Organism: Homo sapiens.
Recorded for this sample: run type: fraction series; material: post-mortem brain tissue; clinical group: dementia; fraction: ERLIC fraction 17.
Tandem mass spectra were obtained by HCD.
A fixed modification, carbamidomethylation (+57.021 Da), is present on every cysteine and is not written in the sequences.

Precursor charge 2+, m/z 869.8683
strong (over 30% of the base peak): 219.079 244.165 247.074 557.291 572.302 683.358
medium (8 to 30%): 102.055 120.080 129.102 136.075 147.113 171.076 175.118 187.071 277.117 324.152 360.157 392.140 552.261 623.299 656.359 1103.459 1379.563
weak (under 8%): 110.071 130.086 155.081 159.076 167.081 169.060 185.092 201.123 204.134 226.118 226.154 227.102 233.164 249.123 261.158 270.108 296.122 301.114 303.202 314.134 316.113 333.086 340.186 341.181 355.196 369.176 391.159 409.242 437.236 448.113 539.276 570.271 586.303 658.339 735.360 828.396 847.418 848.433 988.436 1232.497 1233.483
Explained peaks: 102.055 = E immonium | 120.080 = F immonium | 129.102 = y1-H2O | 130.086 = y1-NH3 | 147.113 = y1 | 167.081 = PS-H2O internal | 185.092 = PS internal | 219.079 = a2 | 226.154 = y2-H2O | 227.102 = EP internal | 233.164 = IF-CO internal | 244.165 = y2 | 247.074 = b2 | 249.123 = FE-CO internal | 261.158 = IF internal | 277.117 = FE internal | 296.122 = PSE-H2O internal | 314.134 = PSE internal | 333.086 = DCG internal | 355.196 = y3-H2O | 360.157 = b3 | 369.176 = GDVP internal | 448.113 = DCGD internal | 539.276 = y5-H2O | 557.291 = y5 | 656.359 = y6 | 988.436 = y9 | 1103.459 = y10 | 1232.497 = y11 | 1379.563 = y12
Candidate: DMIFEDCGDVPSEPK
Conf.: high
Not ruled out: nothing close
Mods: only the fixed ones | Formula: C73H111N17O28S2 | Calculated mass: 1737.7226 Da | Explained intensity: 55% | Species: Homo sapiens | Neutral mass: 1737.722 Da